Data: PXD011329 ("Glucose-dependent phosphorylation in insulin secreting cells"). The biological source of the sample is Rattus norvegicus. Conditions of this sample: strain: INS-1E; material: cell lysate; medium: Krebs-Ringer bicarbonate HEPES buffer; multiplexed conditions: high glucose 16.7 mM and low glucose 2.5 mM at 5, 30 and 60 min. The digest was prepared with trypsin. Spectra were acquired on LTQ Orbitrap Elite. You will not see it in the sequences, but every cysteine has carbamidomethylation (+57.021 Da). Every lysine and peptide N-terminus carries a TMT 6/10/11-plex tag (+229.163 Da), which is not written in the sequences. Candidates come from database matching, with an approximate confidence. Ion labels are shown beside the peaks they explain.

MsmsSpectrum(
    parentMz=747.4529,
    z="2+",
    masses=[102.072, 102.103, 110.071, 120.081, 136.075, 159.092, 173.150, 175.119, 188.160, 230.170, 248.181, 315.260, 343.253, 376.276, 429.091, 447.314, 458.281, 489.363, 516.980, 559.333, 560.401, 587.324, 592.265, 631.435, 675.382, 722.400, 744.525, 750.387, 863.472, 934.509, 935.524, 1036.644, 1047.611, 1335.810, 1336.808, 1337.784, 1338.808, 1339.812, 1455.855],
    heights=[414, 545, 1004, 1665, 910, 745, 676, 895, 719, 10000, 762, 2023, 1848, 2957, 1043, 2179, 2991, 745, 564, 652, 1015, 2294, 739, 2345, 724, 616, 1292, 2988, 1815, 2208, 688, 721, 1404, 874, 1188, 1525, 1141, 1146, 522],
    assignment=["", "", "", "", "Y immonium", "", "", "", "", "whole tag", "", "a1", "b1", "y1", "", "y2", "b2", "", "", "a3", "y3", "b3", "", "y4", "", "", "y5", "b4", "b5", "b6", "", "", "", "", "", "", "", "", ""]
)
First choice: LDEYIAIAK
Reliability: very high, 99%
Competing matches: none in contention
PTMs: only the fixed ones | Calculated monoisotopic mass: 1492.8907 Da | Mass error: +0.4 ppm | Intensity explained: 64% | Bonds covered: 8 of 8 | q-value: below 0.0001 | Neutral mass: 1492.891 Da | Stretches of unproven order: none